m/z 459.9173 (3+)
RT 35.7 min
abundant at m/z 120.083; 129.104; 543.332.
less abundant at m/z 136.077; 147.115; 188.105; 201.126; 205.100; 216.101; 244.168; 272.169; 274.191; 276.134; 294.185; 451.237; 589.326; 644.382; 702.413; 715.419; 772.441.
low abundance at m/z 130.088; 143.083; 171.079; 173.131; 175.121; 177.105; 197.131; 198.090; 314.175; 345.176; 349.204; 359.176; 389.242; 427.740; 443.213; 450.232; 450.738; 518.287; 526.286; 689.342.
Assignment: KMQDQGAYLVPK
Match confidence: 0.35
Neutral mass: 1376.730 Da
Explained peaks:
129.104 → y1-H2O
130.088 → y1-NH3
136.077 → imm. Y
147.115 → y1
244.168 → y2

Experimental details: Recorded for this sample: material: bacterial cells; medium: meat simulation medium; time: exponential growth phase. Protein cleavage by trypsin. Acquisition: HCD on Q Exactive HF-X.